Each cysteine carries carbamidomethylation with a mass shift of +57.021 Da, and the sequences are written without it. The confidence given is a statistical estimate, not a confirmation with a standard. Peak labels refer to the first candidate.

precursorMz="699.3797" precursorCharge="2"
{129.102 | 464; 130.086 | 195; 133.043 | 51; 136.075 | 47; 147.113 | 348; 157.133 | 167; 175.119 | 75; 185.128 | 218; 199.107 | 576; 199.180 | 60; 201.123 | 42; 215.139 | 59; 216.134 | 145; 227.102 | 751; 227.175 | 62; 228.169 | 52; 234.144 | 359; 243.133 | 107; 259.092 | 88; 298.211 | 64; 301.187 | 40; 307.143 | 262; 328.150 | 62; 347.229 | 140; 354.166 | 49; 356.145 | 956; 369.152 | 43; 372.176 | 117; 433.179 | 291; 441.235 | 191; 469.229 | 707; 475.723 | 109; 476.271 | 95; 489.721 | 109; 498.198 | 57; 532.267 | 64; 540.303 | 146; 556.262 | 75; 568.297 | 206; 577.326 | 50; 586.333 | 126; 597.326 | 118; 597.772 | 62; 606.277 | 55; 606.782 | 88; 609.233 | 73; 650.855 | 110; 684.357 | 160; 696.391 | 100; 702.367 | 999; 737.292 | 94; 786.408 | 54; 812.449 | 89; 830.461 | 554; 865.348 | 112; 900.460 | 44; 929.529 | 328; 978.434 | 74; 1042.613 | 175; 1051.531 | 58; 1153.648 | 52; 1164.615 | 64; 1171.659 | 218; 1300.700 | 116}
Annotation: y1 147.113, y2 234.144, y3 347.229, y4 476.271, y6 702.367, y7 830.461, y8 929.529, y9 1042.613, y10 1171.659, y10^2+ 586.333, y11 1300.700, y11^2+ 650.855, b2 227.102, b3 356.145, b4 469.229, b5 568.297, b6 696.391, b9 1051.531, b10 1164.615, y1-H2O 129.102, y1-NH3 130.086, y2-H2O 216.134, y6-H2O 684.357, y7-H2O 812.449, y10-H2O 1153.648, y10-H2O^2+ 577.326, a2 199.107, a3 328.150, a4 441.235, a5 540.303, internal LS 201.123, internal EL-CO 215.139, internal VK 228.169, internal EL 243.133, internal EE 259.092, internal EEL-H2O 354.166, internal EEL 372.176, internal PEELS 556.262
ID: PEELVKPEELSK
Confidence in the match: firm
Calculated mass: 1396.7450 Da
Mass error: -0.1 ppm
Explained intensity: 79%
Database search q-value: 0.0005
Peptide ends: one end was not made by the enzyme

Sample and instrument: Species listed for the study: Homo sapiens and Mus musculus. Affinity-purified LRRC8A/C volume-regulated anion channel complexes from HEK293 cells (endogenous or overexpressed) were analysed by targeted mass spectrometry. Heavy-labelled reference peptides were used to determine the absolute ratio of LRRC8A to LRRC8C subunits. Proteins were digested with trypsin. The measurements were made on Orbitrap Exploris 480.